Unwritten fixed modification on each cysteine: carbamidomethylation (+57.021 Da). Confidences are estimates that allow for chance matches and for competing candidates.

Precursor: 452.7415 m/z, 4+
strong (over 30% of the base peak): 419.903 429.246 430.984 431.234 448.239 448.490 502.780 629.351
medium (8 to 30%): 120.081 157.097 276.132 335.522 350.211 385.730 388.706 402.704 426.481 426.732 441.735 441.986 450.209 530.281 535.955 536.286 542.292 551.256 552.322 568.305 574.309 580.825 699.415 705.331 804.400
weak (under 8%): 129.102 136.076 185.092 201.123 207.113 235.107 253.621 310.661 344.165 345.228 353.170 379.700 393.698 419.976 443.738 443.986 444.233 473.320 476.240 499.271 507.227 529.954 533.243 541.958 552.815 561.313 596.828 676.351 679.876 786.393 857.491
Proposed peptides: {"SPQHTPGVFSAPEKLGR": 0.99}
Modifications: none | Chemical formula: C80H126N24O24 | Theoretical neutral mass: 1806.9377 Da | Mass error: -0.4 ppm | Precursor neutral mass: 1806.937 Da
Fragment ions:
345.23	y3
473.32	y4
699.42	y6
350.21	y6++
385.73	y7++
857.49	y8
429.25	y8++
502.78	y9++
335.52	y9+++
580.83	y11++
629.35	y12++
419.90	y12+++
679.88	y13++
499.27	y14+++
541.96	y15+++
574.31	y16+++
430.98	y16++++
185.09	b2
450.21	b4
551.26	b5
276.13	b5++
705.33	b7
353.17	b7++
804.40	b8
402.70	b8++
476.24	b9++
533.24	b5-H2O
344.17	b7-H2O++
786.39	b8-H2O
393.70	b8-H2O++
157.10	a2
448.24	precursor-H2O++++
448.49	precursor-NH3++++
207.11	int. FS-CO
235.11	int. FS
120.08	immonium F
431.23	y16++++ M+1
542.29	y15+++ M+1

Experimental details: MS/MS fragmentation: HCD. No biological sample was used; the peptides were synthesised.